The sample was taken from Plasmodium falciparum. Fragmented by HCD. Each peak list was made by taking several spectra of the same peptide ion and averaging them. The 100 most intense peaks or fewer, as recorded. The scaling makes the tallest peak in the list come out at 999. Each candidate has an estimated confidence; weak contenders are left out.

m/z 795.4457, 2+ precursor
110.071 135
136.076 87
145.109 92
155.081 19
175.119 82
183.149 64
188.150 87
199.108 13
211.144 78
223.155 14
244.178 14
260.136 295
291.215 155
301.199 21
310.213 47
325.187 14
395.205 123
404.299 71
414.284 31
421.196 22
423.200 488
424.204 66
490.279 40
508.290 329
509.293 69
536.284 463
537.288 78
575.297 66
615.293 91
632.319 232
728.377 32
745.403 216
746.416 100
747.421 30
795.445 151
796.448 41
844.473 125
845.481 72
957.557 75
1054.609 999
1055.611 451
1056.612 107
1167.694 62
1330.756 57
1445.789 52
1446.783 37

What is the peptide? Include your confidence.
(+144.10)-DYLPLVLGPTAMR (confidence 99%)

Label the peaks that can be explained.
136.076 = immonium Y, 145.109 = cleaved tag, 155.081 = int. GP, 175.119 = y1, 183.149 = int. LP-CO, 199.108 = int. PT, 211.144 = int. LP, 260.136 = b1, 310.213 = int. PLV, 395.205 = a2, 423.200 = b2, 424.204 = b2 iso1, 508.290 = a3, 509.293 = a3 iso1, 536.284 = b3, 537.288 = b3 iso1, 575.297 = y5, 615.293 = y6-NH3, 632.319 = y6, 728.377 = y7-NH3, 745.403 = y7, 746.416 = b5, 747.421 = b5 iso1, 795.445 = precursor(2+), 844.473 = y8, 845.481 = y8 iso1, 957.557 = y9, 1054.609 = y10, 1055.611 = y10 iso1, 1056.612 = y10 iso2, 1167.694 = y11, 1330.756 = y12

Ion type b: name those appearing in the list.
b1, b2, b3 and b5.

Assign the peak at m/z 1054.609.
m/z: 1054.609 | Ion: y10 | Description: the last 10 residues (PLVLGPTAMR), charge 1+